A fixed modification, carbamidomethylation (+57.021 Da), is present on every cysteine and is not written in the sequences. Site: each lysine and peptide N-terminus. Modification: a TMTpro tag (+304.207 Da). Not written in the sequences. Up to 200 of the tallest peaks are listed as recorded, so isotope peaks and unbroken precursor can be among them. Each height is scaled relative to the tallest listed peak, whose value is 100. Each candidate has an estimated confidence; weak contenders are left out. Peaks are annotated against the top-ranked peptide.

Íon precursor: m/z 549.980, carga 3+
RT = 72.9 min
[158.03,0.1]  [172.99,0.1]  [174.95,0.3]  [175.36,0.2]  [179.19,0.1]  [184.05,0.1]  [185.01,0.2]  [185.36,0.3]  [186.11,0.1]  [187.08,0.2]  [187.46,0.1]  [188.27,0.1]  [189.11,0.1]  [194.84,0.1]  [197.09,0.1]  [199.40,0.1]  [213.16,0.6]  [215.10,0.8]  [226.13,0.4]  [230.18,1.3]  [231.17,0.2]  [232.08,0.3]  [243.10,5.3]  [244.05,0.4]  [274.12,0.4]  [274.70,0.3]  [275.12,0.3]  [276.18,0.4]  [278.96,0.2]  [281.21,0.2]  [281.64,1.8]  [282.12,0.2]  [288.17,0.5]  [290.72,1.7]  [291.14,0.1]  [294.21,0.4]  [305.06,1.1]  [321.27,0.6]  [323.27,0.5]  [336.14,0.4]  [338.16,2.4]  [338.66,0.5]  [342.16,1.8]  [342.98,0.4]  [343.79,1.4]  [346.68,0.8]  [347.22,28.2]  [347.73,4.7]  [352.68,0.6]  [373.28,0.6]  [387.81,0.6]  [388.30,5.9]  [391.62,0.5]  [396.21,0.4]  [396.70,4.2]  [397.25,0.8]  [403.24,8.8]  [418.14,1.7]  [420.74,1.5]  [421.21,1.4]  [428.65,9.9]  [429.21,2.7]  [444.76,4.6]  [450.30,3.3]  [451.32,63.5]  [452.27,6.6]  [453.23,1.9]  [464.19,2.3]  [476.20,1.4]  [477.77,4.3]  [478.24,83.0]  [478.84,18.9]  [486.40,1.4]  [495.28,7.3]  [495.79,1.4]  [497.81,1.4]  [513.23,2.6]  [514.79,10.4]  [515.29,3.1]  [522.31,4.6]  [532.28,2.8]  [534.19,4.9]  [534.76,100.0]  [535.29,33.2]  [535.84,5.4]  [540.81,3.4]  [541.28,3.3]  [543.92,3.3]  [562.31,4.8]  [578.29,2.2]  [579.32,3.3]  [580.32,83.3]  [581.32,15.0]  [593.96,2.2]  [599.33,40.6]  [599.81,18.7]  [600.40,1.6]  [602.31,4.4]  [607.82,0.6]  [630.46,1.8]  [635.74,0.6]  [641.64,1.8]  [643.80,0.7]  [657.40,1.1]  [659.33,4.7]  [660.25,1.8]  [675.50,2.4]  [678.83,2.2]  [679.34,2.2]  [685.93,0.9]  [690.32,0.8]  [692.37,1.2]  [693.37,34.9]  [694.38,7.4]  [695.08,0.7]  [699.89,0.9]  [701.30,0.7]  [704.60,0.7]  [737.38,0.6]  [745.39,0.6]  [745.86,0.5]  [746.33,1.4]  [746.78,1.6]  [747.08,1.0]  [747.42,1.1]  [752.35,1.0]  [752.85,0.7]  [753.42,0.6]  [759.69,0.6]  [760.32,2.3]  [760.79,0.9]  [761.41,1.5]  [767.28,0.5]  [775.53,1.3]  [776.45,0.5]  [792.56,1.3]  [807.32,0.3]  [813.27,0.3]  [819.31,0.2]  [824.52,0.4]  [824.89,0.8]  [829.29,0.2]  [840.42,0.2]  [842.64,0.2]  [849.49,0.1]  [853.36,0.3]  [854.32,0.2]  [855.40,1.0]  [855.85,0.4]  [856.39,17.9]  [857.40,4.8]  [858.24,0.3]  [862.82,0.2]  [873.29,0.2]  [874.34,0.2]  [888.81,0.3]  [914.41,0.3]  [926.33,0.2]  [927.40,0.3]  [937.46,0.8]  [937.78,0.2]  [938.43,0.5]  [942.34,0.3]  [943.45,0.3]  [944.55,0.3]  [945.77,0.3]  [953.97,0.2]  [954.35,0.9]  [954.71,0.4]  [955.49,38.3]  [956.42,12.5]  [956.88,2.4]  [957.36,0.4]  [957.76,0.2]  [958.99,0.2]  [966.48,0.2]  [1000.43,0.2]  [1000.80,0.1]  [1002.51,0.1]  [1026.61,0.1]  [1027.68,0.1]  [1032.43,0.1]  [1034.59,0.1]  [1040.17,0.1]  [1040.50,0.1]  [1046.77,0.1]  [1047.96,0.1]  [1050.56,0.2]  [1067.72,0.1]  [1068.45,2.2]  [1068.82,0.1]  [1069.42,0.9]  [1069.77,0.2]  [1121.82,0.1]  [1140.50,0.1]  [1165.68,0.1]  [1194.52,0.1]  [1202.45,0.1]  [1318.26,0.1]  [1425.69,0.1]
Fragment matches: 451.32 is y(1) +K | 580.32 is y(2) +E | 396.70 is y(4)^2+ +VI | 578.29 is b(2) +CI | 856.39 is b(4) +DY | 428.65 is b(4)^2+ | 1068.45 is b(6) +VI | 534.76 is b(6)^2+ | 599.33 is b(7)^2+ +E | 562.31 is y(2)-18 | 347.22 is y(3)^2+ or b(3)^2+ | 478.24 is y(5)^2+ or b(5)^2+ | 693.37 is y(3) or b(3) | 955.49 is b(5) or y(5) | 452.27 is y(1) isotope | 581.32 is y(2) isotope | 857.40 is b(4) isotope
First choice: CIDYVIEK
Reliability: 0.99
Other contenders: -
Formula: C62[13C]14H124N12[15N]4O21S; Calculated mass: 1646.9199 Da; Share of listed intensity explained: 65%; Bond coverage: 4 of 7; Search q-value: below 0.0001; Protein match: Phosphoserine aminotransferase (serC, A0A291QAX7); Residues: 364-371; Taxon: Streptomyces formicae; Stretches of unproven order: C1-I2, D3-Y4, V5-I6

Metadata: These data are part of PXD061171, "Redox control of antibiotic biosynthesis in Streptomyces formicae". The biological source of the sample is Streptomyces formicae. The sample: material: whole-cell biomass; medium: SFM agar; time: 5 days growth. Digest: trypsin. Note that the data were acquired on Orbitrap Eclipse with CID fragmentation. Fragment masses are of low resolution, good to about 0.5 m/z.